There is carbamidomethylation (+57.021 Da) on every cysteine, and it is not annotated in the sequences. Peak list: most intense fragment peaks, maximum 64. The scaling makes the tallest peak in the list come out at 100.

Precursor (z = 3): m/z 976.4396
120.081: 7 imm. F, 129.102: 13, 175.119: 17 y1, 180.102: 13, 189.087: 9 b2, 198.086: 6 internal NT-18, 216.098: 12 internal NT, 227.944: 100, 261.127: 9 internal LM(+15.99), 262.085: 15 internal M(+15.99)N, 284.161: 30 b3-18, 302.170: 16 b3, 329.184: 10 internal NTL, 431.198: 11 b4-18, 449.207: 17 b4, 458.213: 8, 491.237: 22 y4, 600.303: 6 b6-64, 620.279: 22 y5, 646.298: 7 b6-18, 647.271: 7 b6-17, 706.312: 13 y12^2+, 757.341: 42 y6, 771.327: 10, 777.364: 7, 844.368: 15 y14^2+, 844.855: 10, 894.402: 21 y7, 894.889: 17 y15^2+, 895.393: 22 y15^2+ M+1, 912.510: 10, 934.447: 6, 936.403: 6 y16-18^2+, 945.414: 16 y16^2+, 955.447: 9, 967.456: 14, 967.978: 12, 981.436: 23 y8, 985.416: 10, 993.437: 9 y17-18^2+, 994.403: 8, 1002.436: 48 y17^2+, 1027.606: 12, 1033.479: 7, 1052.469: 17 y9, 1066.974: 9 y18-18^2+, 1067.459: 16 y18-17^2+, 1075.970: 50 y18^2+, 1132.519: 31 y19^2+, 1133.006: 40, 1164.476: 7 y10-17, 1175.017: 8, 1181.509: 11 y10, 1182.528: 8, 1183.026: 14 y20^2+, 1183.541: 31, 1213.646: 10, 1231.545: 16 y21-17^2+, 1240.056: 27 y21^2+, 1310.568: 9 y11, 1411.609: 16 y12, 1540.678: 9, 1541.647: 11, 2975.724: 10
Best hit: STLM(+15.99)NTLFNTTFETEEASHHEGCVR
ID confidence: very high
PTMs: oxidation on M4
Chemical formula: C122H187N35O45S2
Calculated mass: 2926.2862 Da
Precursor error: +3.7 ppm
Matched intensity: 64%
Bond coverage: 20 of 24
Measured neutral mass: 2926.297 Da

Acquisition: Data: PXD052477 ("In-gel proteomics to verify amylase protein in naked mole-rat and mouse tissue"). The study covers Mus musculus and Heterocephalus glaber. Experimental condition: extract: in-gel tryptic digest. The proteins were cleaved with trypsin. The peptide ions were fragmented by HCD; the mass spectrometer was Orbitrap Exploris 480.